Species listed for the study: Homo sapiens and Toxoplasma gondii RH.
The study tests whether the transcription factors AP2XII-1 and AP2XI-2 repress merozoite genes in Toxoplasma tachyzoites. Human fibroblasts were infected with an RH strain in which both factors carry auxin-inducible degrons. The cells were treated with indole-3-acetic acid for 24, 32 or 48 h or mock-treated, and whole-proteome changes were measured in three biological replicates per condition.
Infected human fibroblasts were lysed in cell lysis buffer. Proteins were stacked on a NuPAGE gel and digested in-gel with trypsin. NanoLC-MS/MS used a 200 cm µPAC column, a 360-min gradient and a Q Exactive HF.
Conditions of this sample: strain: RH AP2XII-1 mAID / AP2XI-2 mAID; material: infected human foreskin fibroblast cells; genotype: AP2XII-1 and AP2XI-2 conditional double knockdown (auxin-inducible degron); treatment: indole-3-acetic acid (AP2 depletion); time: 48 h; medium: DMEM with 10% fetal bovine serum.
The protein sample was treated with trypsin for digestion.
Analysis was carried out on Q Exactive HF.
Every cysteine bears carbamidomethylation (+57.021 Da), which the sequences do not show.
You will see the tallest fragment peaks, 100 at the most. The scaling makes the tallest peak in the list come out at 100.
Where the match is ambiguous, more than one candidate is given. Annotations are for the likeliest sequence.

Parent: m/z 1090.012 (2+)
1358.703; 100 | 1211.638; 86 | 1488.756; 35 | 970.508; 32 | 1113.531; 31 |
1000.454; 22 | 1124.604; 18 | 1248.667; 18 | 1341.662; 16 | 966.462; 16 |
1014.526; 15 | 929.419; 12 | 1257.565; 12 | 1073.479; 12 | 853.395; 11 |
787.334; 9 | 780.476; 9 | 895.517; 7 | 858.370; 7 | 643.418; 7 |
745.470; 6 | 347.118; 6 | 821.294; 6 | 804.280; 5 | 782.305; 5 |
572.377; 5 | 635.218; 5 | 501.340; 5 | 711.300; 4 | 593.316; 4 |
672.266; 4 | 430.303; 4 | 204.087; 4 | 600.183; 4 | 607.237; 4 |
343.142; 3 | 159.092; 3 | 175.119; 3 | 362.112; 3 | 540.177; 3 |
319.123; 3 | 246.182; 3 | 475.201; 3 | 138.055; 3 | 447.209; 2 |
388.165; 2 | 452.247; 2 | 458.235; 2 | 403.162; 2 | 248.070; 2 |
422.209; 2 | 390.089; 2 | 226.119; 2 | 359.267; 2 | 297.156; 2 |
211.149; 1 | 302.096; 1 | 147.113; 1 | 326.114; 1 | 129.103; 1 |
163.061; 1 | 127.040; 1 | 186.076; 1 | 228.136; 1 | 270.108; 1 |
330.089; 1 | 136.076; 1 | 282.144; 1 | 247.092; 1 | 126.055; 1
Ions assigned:
129.103: y1-H2O
147.113: y1
159.092: imm. W
228.136: internal NI
246.182: y2
248.070: internal CS
319.123: a2
347.118: b2
359.267: y3
362.112: internal SCN
388.165: internal CNI
430.303: y4
475.201: internal SCNI
501.340: y5
572.377: y6
643.418: y7
780.476: y8
804.280: b6-NH3
1124.604: y11
1211.638: y12
1358.703: y13
What it could be:
#1 WCSCNIFSTQDHAAAAIVK, probability 0.99
Modified residues: only the fixed ones | Monoisotopic mass: 2177.9986 Da | Cleavages seen: 12 of 18 | Neutral mass: 2178.009 Da